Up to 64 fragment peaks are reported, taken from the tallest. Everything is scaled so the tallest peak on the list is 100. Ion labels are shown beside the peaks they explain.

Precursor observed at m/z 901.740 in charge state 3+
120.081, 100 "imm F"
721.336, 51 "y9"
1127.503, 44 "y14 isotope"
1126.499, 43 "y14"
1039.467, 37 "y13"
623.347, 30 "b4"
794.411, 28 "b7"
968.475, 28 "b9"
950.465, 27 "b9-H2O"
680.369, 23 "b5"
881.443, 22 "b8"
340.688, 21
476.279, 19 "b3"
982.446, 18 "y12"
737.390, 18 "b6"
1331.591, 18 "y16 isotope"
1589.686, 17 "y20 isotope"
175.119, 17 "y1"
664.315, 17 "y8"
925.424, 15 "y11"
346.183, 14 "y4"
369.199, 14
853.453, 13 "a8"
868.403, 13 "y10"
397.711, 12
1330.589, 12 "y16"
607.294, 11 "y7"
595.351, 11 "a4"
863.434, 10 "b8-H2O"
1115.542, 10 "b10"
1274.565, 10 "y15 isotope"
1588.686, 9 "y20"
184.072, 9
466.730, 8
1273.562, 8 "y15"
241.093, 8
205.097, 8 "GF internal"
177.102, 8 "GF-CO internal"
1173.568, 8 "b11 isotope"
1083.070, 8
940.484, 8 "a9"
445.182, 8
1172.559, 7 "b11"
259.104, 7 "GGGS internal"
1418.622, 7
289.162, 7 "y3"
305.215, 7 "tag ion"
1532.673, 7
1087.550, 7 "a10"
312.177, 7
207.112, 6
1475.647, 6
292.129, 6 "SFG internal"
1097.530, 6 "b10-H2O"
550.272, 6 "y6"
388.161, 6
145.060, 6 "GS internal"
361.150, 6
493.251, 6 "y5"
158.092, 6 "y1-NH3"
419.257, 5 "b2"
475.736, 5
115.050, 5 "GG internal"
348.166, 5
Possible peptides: {"[+304.2071]-GGGFGGGSSFGGGSGFSGGGFGGGGFGGGR": "highly likely, 90%"}
Molecular formula: C111[13C]7H164N34[15N]2O38 | Calculated mass: 2702.2183 Da | Share of listed intensity explained: 85% | Bond coverage: 25 of 29 | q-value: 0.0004 | Protein's organism: Homo sapiens | Observed mass: 2702.198 Da

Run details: Taxon: Homo sapiens. The protein sample was treated with trypsin for digestion. Fragmentation was carried out by HCD.